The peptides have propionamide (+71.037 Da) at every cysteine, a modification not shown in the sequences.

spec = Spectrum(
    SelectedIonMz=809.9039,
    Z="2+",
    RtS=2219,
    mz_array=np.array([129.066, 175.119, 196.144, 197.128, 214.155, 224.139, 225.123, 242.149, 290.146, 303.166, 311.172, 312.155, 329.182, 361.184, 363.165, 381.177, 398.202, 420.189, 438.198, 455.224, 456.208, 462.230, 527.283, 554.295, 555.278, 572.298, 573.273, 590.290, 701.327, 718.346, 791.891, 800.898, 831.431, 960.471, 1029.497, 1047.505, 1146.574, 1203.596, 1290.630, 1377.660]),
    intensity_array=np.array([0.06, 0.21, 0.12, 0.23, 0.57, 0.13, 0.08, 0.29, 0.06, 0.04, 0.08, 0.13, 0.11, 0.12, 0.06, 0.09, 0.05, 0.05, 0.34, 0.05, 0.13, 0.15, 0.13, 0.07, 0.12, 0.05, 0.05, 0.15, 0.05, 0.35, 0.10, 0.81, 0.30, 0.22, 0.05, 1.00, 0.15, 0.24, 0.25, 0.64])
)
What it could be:
  QLSSGVSEIQQTADR: 0.99
Modifications: none; Monoisotopic mass: 1617.7958 Da; Mass error: -1.6 ppm; Bond coverage: 13 of 14; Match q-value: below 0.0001; Source protein: Heat shock protein beta-1 (HSPB1, Q3T149); Species: Bos taurus; Measured neutral mass: 1617.793 Da
Labelled peaks:
y(1)	175.12
a(2)	214.16
b(2)-H2O	224.14
b(2)-NH3	225.12
b(2)	242.15
y(2)	290.15
b(3)-H2O	311.17
b(3)-NH3	312.16
b(3)	329.18
y(3)	361.18
b(4)-H2O	398.20
b(5)-H2O	455.22
b(5)-NH3	456.21
y(4)	462.23
b(6)-H2O	554.30
b(6)-NH3	555.28
b(6)	572.30
y(5)	590.29
y(6)-NH3	701.33
y(6)	718.35
p-H2O++	800.90
y(7)	831.43
y(8)	960.47
y(9)-H2O	1029.50
y(9)	1047.51
y(10)	1146.57
y(11)	1203.60
y(12)	1290.63
y(13)	1377.66

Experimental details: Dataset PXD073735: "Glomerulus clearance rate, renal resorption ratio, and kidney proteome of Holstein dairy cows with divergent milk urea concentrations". The sample material stems from Bos taurus. Experimental condition: strain: German Holstein; material: kidney cortex and medulla; medium: total mixed ration, 15% crude protein. The proteins were cleaved with trypsin. The experiment used Q Exactive HF as its mass spectrometer.